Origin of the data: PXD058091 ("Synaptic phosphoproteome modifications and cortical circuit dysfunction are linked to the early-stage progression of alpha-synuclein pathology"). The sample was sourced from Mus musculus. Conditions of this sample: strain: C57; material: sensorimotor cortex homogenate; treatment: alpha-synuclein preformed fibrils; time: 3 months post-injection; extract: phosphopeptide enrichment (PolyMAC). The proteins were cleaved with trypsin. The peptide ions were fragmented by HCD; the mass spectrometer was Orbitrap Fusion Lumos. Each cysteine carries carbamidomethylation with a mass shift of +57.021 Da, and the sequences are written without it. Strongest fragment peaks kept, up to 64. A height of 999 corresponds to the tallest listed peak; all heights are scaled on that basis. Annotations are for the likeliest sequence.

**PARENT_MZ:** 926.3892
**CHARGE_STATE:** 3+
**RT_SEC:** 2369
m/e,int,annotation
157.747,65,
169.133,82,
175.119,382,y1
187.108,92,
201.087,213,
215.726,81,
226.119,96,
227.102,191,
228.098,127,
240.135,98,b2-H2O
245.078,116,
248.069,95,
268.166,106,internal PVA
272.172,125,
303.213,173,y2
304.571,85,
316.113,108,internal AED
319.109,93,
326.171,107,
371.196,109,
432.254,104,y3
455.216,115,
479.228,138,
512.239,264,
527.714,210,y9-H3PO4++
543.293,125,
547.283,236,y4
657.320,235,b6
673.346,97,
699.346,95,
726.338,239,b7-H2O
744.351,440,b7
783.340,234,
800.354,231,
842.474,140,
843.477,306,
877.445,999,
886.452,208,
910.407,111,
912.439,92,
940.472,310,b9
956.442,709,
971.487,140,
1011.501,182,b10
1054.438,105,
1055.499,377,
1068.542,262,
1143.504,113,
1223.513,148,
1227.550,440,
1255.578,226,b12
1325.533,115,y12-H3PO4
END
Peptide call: KEEQAASPVAEDVGDVGVS(+79.97)S(+79.97)DDEKR
Reliability: probable
Precursor mass error: -0.7 ppm | Matched intensity: 31% | Backbone bonds with an ion: 9 of 24 | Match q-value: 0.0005 | Neutral mass: 2776.146 Da | Order taken from the database: K1-A6, P8-V9, E11-D12, V13-D21